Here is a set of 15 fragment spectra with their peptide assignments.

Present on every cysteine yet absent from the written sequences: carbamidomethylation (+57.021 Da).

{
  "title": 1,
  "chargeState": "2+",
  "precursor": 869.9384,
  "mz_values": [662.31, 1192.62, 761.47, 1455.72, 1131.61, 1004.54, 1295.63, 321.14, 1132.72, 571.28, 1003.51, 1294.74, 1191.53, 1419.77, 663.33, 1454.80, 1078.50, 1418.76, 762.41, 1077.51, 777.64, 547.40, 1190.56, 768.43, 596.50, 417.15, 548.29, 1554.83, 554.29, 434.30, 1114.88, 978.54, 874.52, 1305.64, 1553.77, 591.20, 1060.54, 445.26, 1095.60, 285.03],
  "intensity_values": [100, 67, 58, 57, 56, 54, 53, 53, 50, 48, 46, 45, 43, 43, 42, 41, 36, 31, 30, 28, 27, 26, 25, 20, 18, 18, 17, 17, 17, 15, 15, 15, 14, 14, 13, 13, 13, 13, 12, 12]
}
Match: GQVCYQELVDLISSK
Reliability: firm, 99%
Fragment matches:
285.03 b3
321.14 y3
417.15 a4
434.30 y4
445.26 b4
547.40 y5
591.20 b5-NH3
662.31 y6
663.33 y6 isotope
761.47 y7
762.41 y7 isotope
768.43 y13-H2O^2
777.64 y13^2
874.52 y8
978.54 b8
1003.51 y9
1060.54 b9-NH3
1077.51 b9
1131.61 y10
1132.72 y10 isotope
1192.62 b10
1294.74 y11
1305.64 b11
1418.76 b12
1454.80 y12
1553.77 y13

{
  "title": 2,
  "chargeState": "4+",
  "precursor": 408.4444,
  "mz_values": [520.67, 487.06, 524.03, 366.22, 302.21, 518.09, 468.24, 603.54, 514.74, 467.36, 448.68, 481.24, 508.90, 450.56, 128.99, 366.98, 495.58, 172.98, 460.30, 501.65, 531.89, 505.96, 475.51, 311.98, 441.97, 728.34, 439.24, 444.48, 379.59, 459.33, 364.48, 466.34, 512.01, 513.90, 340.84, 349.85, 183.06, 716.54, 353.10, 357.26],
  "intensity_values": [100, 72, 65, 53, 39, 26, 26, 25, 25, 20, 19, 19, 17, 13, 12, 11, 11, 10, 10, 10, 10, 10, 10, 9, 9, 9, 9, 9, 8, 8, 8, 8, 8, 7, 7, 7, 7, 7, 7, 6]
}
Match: ATDHGSESDKHYRK
Reliability: firm, 99%
Fragment matches:
172.98 b2
302.21 y4^2
311.98 y7^3
340.84 b7-H2O^2
349.85 b7^2
366.22 y5^2
448.68 y11^3
450.56 b9^2
466.34 y3
467.36 y7^2
487.06 y12^3
514.74 b10^2
520.67 y13^3
531.89 y8^2
603.54 y4 or y10^2

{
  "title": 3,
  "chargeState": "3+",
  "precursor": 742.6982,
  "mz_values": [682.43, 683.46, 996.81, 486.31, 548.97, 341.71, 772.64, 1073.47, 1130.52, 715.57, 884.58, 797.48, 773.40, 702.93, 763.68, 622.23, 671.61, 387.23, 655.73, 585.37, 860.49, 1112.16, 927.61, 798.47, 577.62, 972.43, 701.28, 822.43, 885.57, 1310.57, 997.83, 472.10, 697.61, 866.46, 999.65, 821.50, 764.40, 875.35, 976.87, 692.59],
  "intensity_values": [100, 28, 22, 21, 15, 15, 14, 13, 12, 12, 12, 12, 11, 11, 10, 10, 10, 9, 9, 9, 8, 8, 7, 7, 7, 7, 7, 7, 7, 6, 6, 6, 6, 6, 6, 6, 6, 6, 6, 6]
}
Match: AYGWLHEDTGPDSDPVVIVR
Reliability: firm, 99%
Fragment matches:
341.71 y6^2
387.23 y3
486.31 y4
548.97 y10^2
585.37 y5
671.61 b12^2
682.43 y6
683.46 y6 isotope
715.57 b13^2
772.64 b14^2
797.48 y7
798.47 y7 isotope
821.50 b15^2
884.58 y8
885.57 y8 isotope
972.43 b8
976.87 b18^2
996.81 y18^2
999.65 y9
1073.47 b9
1130.52 b10

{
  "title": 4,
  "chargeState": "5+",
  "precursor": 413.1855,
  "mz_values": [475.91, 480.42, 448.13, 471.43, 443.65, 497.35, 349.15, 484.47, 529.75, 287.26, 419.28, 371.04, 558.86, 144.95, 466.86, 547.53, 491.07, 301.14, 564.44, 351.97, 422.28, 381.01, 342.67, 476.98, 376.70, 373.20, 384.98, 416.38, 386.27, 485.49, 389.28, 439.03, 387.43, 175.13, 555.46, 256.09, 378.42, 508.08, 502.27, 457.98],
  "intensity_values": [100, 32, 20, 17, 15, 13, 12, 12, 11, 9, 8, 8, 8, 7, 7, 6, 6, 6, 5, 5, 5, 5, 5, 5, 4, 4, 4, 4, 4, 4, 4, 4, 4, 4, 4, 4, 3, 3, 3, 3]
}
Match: GSEDSPPKHSSNHESHSSR
Reliability: firm, 99%
Fragment matches:
144.95 b2
287.26 y5^2 or b6^2
349.15 y3
371.04 b4-H2O
475.91 b5
476.98 b5 isotope
497.35 y13^3 or b14^3
529.75 y14^3
558.86 y15^3

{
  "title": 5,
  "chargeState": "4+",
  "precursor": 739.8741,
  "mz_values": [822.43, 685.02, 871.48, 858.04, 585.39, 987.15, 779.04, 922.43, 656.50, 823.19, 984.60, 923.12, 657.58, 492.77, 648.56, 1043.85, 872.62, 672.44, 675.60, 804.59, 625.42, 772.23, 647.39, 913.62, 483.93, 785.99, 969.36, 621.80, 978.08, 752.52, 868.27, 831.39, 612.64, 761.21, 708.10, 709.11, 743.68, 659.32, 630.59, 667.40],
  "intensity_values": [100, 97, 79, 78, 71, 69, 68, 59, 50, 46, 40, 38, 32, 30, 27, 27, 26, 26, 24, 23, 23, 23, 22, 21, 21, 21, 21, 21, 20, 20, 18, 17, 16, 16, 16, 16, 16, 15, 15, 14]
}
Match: RVESISAQLEEASSTGGFLYAQNNTKR
Reliability: good, 90%
Fragment matches:
492.77 b9^2
585.39 b5
621.80 b11^2
656.50 y11^2
672.44 b6
685.02 y12^2
779.04 y14^2
822.43 y15^2
831.39 y7
858.04 y16^2
871.48 b8
872.62 b8 isotope
922.43 y17^2
984.60 b9
987.15 y18^2
1043.85 y19^2

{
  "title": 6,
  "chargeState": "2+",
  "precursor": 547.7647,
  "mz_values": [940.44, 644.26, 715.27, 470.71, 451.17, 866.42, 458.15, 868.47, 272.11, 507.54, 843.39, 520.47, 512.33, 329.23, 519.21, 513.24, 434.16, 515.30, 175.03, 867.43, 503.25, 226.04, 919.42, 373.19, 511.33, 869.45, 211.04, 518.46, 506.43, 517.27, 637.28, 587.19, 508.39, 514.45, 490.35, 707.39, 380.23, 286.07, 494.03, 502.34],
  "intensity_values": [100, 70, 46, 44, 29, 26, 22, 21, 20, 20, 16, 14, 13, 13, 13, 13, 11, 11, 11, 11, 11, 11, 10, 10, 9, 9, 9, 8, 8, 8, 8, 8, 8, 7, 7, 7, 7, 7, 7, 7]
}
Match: GPPQAGEEGPR
Reliability: firm, 99%
Fragment matches:
175.03 y1
272.11 y2
329.23 y3
380.23 b4
434.16 b5-NH3
451.17 b5
458.15 y4
470.71 y9^2
490.35 b6-H2O
519.21 y10^2
587.19 y5
637.28 b7
644.26 y6
715.27 y7
843.39 y8
940.44 y9

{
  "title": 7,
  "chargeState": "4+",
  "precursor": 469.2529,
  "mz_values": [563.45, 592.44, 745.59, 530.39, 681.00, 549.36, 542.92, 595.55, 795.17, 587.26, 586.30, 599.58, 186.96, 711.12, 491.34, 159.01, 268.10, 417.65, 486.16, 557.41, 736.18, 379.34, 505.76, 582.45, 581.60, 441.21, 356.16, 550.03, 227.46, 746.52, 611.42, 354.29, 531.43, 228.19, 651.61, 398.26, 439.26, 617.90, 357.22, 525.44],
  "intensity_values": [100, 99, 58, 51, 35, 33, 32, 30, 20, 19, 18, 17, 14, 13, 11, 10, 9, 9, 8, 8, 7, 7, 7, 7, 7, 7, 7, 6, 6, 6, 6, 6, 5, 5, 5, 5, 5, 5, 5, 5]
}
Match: VSVVEYLLHHGADVHAK
Reliability: firm, 99%
Fragment matches:
159.01 a2
186.96 b2
268.10 b3-H2O
417.65 y8^2
486.16 y9^2
530.39 y14^3
542.92 y10^2
563.45 y15^3
592.44 y16^3
599.58 y11^2
617.90 b11^2
681.00 y12^2
711.12 b13^2
745.59 y13^2
795.17 y14^2

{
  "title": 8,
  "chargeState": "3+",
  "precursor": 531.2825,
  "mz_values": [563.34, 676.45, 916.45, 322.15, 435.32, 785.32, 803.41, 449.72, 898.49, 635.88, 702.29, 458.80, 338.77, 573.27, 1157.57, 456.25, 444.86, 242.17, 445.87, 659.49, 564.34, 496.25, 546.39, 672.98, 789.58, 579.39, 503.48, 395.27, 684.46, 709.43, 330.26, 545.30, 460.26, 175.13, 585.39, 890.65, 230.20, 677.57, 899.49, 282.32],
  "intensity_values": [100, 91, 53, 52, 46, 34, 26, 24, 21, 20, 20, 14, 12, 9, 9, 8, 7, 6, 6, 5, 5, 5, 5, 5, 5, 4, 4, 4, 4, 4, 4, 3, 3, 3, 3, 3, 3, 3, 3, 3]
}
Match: TQDDIETILQLFR
Reliability: firm, 99%
Fragment matches:
175.13 y1
230.20 b2
282.32 y4^2
322.15 y2
338.77 y5^2
395.27 y6^2
435.32 y3
449.72 b8-H2O^2
458.80 b8^2
460.26 b4
546.39 y4-NH3
563.34 y4
564.34 y4 isotope
573.27 b5
579.39 b10^2
635.88 b11^2
659.49 y5-NH3
672.98 y11-H2O^2
676.45 y5
677.57 y5 isotope
702.29 b6
709.43 b12^2
785.32 b7-H2O
789.58 y6
803.41 b7
890.65 y7
898.49 b8-H2O
899.49 b8-H2O isotope
916.45 b8
1157.57 b10

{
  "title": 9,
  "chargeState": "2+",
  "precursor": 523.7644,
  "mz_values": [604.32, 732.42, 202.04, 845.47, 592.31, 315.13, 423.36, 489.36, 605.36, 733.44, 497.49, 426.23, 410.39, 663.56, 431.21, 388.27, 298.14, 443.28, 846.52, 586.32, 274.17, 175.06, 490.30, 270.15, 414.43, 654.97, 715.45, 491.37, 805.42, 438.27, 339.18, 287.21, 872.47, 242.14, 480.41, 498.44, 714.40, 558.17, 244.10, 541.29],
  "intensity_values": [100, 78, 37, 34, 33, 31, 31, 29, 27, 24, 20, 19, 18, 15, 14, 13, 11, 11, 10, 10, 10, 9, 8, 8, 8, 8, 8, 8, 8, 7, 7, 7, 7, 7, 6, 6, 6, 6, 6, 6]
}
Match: SNLQDTNVR
Reliability: firm, 99%
Fragment matches:
175.06 y1
202.04 b2
274.17 y2
287.21 a3
298.14 b3-NH3
315.13 b3
388.27 y3
414.43 y7-H2O^2
423.36 y7^2
426.23 b4-NH3
443.28 b4
480.41 y8^2
489.36 y4
490.30 y4 isotope
541.29 b5-NH3
558.17 b5
586.32 y5-H2O
604.32 y5
605.36 y5 isotope
714.40 y6-H2O
715.45 y6-NH3
732.42 y6
733.44 y6 isotope
845.47 y7
846.52 y7 isotope
872.47 b8

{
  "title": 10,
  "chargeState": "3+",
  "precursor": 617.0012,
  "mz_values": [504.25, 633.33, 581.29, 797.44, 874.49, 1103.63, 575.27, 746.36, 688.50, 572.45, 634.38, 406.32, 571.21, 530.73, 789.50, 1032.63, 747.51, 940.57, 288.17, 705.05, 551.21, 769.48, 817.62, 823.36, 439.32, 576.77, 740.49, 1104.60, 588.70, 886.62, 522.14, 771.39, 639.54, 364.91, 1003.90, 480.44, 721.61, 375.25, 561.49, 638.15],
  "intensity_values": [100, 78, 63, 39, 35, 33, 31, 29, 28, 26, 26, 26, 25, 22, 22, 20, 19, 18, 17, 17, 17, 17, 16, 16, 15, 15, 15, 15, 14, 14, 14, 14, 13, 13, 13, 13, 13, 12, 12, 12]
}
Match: VSFLQITWGALEESLR
Reliability: firm, 99%
Fragment matches:
288.17 y2
375.25 y3
504.25 y4
530.73 y9^2
572.45 y10-H2O^2
575.27 b5
581.29 y10^2
633.33 y5
634.38 y5 isotope
638.15 y11^2
688.50 b6
746.36 y6
771.39 b7-H2O
789.50 b7
817.62 y7
874.49 y8
1032.63 b9
1103.63 b10
1104.60 b10 isotope

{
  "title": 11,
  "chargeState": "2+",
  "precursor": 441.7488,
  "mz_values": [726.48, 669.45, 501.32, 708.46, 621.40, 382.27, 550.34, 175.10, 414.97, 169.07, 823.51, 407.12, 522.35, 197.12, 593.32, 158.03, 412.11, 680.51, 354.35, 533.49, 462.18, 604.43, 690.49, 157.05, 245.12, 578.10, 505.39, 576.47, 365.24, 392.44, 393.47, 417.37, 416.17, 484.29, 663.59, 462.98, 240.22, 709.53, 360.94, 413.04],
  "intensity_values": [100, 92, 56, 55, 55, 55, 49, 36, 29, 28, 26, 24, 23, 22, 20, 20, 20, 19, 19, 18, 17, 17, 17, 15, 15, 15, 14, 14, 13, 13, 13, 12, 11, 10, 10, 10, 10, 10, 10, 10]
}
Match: RGPAPAASR
Reliability: firm, 99%
Fragment matches:
175.10 y1
197.12 b2-NH3
240.22 b5^2
365.24 b4-NH3
382.27 b4
484.29 y5-NH3
501.32 y5
522.35 a6
550.34 b6
604.43 b7-NH3
621.40 b7
669.45 y7
690.49 b8-H2O
708.46 b8
709.53 b8 isotope
726.48 y8

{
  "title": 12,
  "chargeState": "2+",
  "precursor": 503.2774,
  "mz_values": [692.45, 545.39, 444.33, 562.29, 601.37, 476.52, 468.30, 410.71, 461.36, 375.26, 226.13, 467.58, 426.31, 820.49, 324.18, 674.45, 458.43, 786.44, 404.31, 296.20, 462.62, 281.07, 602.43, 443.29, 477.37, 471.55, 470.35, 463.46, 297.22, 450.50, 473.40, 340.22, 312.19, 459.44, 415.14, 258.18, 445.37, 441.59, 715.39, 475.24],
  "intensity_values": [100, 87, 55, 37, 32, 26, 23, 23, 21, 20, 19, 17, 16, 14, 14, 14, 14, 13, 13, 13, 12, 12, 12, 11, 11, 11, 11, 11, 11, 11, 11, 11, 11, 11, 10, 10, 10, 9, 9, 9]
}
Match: ANKFTPATR
Reliability: firm, 99%
Fragment matches:
258.18 y2-H2O
296.20 b3-H2O
426.31 y4-H2O
443.29 b4-H2O
444.33 y4
445.37 y4 isotope
461.36 b4
545.39 y5
562.29 b5
674.45 y6-H2O
692.45 y6
820.49 y7

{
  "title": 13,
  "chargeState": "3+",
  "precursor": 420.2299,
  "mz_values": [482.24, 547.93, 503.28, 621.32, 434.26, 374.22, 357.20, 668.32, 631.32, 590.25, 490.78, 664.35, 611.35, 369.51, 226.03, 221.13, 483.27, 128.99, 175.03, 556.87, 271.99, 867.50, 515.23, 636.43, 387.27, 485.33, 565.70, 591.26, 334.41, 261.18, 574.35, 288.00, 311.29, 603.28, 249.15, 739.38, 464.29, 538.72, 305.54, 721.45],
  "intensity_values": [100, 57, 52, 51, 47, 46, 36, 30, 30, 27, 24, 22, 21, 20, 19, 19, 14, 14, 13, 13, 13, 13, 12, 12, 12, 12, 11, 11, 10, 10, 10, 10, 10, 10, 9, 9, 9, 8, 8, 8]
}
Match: QTRLEGAEINK
Reliability: firm, 99%
Fragment matches:
128.99 y1-H2O
261.18 y2
288.00 y5^2
334.41 b6-H2O^2
357.20 y3-NH3
374.22 y3
434.26 b8-H2O^2
482.24 b4-NH3
483.27 b4-NH3 isotope
485.33 y4-H2O
490.78 b9-H2O^2
503.28 y4
515.23 y9^2
547.93 b10-H2O^2
556.87 b10^2 or y10-H2O^2
565.70 y10^2
574.35 y5
631.32 y6

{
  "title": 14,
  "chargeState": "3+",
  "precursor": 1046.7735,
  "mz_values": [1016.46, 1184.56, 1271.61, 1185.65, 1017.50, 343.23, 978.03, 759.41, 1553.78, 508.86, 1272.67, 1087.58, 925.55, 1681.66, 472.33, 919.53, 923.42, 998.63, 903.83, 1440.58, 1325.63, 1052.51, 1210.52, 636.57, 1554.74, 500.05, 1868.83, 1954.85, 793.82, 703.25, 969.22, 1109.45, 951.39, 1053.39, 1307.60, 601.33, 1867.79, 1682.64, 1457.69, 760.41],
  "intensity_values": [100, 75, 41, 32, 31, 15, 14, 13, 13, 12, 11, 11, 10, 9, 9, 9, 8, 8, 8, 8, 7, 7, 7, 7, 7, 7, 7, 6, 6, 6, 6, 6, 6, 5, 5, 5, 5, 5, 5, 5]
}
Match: FHTTCFEEGTDDIQGESPAPCGTEEPAR
Reliability: firm, 99%
Fragment matches:
343.23 y3
472.33 y4
508.86 y9^2
601.33 y5
636.57 y12^2
759.41 y7
760.41 y7 isotope
793.82 y15^2
919.53 y8
923.42 b7
925.55 b16-H2O^2
978.03 b17^2
1016.46 y9
1017.50 y9 isotope
1052.51 b8
1053.39 b8 isotope
1087.58 y10
1109.45 b9
1184.56 y11
1185.65 y11 isotope
1210.52 b10
1271.61 y12
1272.67 y12 isotope
1307.60 b11-H2O
1325.63 b11
1440.58 b12
1457.69 y14
1553.78 b13
1554.74 b13 isotope
1681.66 b14
1682.64 b14 isotope
1867.79 b16
1868.83 b16 isotope
1954.85 b17

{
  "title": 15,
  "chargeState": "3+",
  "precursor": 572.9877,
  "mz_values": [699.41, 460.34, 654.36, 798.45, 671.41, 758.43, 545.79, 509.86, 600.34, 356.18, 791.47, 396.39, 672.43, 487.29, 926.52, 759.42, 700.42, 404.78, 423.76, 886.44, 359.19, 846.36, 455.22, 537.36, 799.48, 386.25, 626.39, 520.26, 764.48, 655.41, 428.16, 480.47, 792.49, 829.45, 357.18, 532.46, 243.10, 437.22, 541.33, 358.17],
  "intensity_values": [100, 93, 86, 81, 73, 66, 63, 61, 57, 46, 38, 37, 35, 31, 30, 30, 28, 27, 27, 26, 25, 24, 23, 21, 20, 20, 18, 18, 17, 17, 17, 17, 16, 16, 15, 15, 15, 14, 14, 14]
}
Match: RAEPSLHQVVLQPSR
Reliability: firm, 99%
Fragment matches:
359.19 y3
396.39 b7^2
437.22 b4-NH3
460.34 b8^2
487.29 y4
509.86 b9^2
532.46 y9^2
541.33 b5
600.34 y5
626.39 a6
654.36 b6
655.41 b6 isotope
699.41 y6
700.42 y6 isotope
791.47 b7
792.49 b7 isotope
798.45 y7
799.48 y7 isotope
926.52 y8

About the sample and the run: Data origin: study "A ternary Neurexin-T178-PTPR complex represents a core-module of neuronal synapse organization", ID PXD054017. The study covers Mus musculus and Rattus norvegicus. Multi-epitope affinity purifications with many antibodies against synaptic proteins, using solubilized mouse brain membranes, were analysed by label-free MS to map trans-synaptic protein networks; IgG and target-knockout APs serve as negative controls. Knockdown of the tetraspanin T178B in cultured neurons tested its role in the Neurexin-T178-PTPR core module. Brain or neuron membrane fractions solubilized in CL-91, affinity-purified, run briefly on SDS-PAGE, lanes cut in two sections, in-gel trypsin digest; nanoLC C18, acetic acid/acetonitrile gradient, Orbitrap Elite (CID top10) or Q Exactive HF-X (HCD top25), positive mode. The sample: material: brain membrane fraction; treatment: affinity purification with anti-NRX1A; method: Orbitrap Elite, CID top10. Digested with trypsin. Fragment m/z values are accurate only to about 0.5.